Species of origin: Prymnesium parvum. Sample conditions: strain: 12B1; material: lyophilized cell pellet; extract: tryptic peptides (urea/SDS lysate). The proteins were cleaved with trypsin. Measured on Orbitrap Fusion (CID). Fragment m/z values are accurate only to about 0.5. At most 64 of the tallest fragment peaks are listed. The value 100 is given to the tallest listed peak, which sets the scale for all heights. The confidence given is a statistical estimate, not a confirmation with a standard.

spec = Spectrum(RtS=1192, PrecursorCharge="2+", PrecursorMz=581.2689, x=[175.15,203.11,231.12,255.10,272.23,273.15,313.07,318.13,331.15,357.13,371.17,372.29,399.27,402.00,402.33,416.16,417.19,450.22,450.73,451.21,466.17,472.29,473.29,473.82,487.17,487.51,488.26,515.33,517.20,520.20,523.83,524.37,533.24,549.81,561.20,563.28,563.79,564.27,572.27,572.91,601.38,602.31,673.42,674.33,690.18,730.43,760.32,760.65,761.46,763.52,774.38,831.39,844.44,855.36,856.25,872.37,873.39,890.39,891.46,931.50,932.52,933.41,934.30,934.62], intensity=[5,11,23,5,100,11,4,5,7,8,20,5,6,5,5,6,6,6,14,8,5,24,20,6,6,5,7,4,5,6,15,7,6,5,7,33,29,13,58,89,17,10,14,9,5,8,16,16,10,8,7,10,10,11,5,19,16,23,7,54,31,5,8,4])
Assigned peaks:
- 175.15: y1 +R
- 272.23: y2 +P
- 371.17: y3 +V
- 472.29: y4 +T
- 601.38: y5 +E
- 730.43: y6 +E
- 844.44: y7 +N
- 931.50: y8 +S
- 231.12: b2 +TE
- 318.13: b3 +S
- 561.20: b5 +NE
- 690.18: b6 +E
- 890.39: b8 +TV
- 255.10: y2-NH3
- 774.38: b7-NH3
- 872.37: b8-H2O
- 203.11: a2
- 533.24: a5
- 572.27: precursor-H2O^2
- 372.29: y3 iso1
- 891.46: b8 iso1
- 932.52: y8 iso1
Shortlist:
  TESNEETVPR [near certain]
PTMs: none; Molecular formula: C46H76N14O21; Precursor error: -6.6 ppm; Explained intensity: 48%; Cleavages seen: 8 of 9; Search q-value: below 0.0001; Source protein: Tim44-like domain-containing protein (AB1Y20_013390, A0AB34IIY7); Location: 354-363; Species: Prymnesium parvum; Observed mass: 1160.523 Da